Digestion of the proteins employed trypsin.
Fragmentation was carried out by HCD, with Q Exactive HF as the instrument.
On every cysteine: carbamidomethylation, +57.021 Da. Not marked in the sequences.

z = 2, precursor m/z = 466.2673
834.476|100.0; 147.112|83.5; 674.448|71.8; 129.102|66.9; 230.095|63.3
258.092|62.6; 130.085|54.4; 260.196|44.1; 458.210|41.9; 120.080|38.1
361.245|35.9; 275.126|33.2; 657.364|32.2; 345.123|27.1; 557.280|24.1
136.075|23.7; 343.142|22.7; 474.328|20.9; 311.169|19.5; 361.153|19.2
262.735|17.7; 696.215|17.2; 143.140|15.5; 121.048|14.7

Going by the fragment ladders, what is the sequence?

A neutral mass of 930.520 Da follows from the precursor at m/z 466.2673 with charge 2+.

y ions in order from the C-terminus, measured from water plus a proton (19.018):
y1 147.112: +128.094 = K
y2 260.196: +113.084 = L/I
y3 361.245: +101.049 = T
y4 474.328: +113.083 = L/I
y6 674.448: +200.120 = possibly L/I + S, or T + V
y7 834.476: +160.028 = C(+57.02)
Step from the last y ion to MH+: 97.05 = P

b fragments, read from the N-terminus, starting with one proton (1.007):
b2 258.092: +257.085 = possibly C(+57.02) + P, or E + Q
b3 345.123: +87.031 = S
b4 458.210: +113.087 = L/I

The sequence assigned to this spectrum is PCSLLTLK, and its computed mass is 930.521 Da. The ladders do not distinguish L from I.

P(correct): 99%
Fragment assignments: y1-H2O+ = 129.10 | y1-NH3+ = 130.09 | y1+ = 147.11 | a2+ = 230.10 | b2+ = 258.09 | y2+ = 260.20 | internal CSL-H2O = 343.14 | b3+ = 345.12 | internal CSL = 361.15 | y3+ = 361.25 | b4+ = 458.21 | y4+ = 474.33 | y6+ = 674.45 | y7+ = 834.48